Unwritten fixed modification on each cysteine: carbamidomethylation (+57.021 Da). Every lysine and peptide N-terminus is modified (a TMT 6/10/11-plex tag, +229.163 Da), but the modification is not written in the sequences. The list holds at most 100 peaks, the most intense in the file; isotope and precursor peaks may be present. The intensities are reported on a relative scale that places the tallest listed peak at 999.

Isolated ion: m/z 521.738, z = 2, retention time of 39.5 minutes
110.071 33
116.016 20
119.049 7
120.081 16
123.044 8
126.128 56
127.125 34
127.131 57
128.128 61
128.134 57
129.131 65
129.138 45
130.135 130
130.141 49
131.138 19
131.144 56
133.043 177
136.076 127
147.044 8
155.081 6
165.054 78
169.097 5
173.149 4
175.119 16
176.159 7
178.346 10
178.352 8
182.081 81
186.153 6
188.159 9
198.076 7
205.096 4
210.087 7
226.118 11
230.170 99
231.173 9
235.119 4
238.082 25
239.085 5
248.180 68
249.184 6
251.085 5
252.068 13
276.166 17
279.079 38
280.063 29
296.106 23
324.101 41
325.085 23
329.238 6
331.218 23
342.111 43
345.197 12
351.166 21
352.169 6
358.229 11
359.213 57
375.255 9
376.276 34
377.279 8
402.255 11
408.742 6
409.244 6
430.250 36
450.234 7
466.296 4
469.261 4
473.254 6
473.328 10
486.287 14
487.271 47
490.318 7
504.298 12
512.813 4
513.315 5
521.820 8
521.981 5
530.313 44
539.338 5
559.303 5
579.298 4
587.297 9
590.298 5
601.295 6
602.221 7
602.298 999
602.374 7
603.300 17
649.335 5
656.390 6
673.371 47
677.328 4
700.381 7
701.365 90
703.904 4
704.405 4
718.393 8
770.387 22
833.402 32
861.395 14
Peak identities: 182.081 -> y1+; 342.111 -> y2+; 359.213 -> b1+; 430.250 -> b2+; 487.271 -> b3+; 602.298 -> b4+; 701.365 -> b5+; 861.395 -> b6+; 324.101 -> y2-H2O+; 469.261 -> b3-H2O+; 331.218 -> a1+; 402.255 -> a2+; 673.371 -> a5+; 833.402 -> a6+; 133.043 -> imm. C(cam); 136.076 -> imm. Y; 230.170 -> intact tag; 126.128 -> reporter; 127.125 -> reporter; 127.131 -> reporter; 128.128 -> reporter; 128.134 -> reporter; 129.131 -> reporter; 129.138 -> reporter; 130.135 -> reporter; 130.141 -> reporter; 131.138 -> reporter; 131.144 -> reporter; 231.173 -> intact tag iso1; 603.300 -> b4+ iso1
Match: EAGDVCY (high)
PTMs: only the fixed ones; Monoisotopic mass: 1041.4640 Da; Share of listed intensity explained: 75%; Cleavage: one end was not made by the enzyme; Order taken from the database: none

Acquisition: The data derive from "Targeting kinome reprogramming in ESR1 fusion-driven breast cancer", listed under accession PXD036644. Species in the dataset: Homo sapiens and Mus musculus. The sample: material: patient-derived xenograft tumor; clinical group: ER-positive breast cancer; fraction: 04. The digesting enzyme was trypsin. Acquisition: HCD on LTQ Orbitrap.